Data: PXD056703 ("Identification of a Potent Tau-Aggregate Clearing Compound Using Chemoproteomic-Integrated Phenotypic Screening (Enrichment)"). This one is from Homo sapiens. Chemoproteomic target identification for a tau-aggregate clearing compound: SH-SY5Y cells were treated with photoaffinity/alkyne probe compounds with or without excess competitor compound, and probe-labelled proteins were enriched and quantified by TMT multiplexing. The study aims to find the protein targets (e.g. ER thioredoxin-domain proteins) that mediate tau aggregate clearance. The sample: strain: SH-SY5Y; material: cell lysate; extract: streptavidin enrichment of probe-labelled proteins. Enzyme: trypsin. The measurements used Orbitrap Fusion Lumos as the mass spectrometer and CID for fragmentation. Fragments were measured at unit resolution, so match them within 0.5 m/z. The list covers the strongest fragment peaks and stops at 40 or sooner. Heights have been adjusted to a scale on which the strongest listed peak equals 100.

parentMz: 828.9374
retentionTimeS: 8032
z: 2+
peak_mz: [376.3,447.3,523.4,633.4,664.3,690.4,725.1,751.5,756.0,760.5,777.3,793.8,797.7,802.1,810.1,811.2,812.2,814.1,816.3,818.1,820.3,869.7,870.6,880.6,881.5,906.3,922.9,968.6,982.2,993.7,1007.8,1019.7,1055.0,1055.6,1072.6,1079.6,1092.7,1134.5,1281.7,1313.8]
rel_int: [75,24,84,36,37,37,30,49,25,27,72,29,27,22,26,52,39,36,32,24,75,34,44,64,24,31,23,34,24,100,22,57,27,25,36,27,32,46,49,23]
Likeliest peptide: SYQDAVLEDIFK[TMT6plex], firm, 99%
Formula: C73[13C]4H118N15[15N]O24
Calculated mass: 1655.8609 Da
Error: -0.4 ppm
Bonds covered: 6 of 11
Source protein: Peptidyl-prolyl cis-trans isomerase FKBP7 (FKBP7, Q9Y680)
Organism: Homo sapiens
Precursor neutral mass: 1655.860 Da
Order not fixed by the main ion series: S1-A5, D9-I10
Marked peaks: 376.3 = y1 | 523.4 = y2 | 664.3 = b6 | 751.5 = y4 | 777.3 = b7 | 820.3 = parent-H2O++ | 880.6 = y5 | 881.5 = y5 iso1 | 906.3 = b8 | 993.7 = y6 | 1092.7 = y7 | 1134.5 = b10 | 1281.7 = b11